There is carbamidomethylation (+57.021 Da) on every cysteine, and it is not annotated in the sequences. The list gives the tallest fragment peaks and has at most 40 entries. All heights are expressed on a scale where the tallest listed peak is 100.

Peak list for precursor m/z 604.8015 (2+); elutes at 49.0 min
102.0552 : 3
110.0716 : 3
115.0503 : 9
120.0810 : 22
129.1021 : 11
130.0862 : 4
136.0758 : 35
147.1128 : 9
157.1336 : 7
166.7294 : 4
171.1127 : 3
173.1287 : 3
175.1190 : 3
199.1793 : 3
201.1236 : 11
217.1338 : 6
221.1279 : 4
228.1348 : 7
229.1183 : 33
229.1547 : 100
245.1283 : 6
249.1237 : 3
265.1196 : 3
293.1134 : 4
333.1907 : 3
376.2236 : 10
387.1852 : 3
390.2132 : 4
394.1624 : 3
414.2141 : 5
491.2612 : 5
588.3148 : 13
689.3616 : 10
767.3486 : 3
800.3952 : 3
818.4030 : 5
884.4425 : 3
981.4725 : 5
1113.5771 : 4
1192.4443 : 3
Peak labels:
y1+ +K: 147.11
y2+ +W: 333.19
y3+ +G: 390.21
y4+ +T: 491.26
y5+ +P: 588.31
y6+ +T: 689.36
y7+ +E: 818.40
y8+ +Y: 981.47
b1+ +[+43.0058]-A: 115.05
b2+ +L: 228.13
y1-H2O+: 129.10
y1-NH3+: 130.09
y7-H2O+: 800.40
internal YET: 394.16
E immonium: 102.06
Y immonium: 136.08
Leading candidate: [+43.0058]-ALYETPTGWK
Confidence: near certain, 99%
PTMs: carbamylation on the N-terminus; Calculated monoisotopic mass: 1207.5873 Da; Precursor error: +0.9 ppm; Intensity explained: 34%; Backbone bonds with an ion: 9 of 9; Species: Homo sapiens; Observed mass: 1207.588 Da; Residues whose order the peaks leave open: none

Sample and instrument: The sample under study is from Homo sapiens. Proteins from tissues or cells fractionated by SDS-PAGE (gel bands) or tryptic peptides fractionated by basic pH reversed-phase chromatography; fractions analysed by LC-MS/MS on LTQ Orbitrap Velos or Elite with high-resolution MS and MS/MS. Fragmentation by HCD.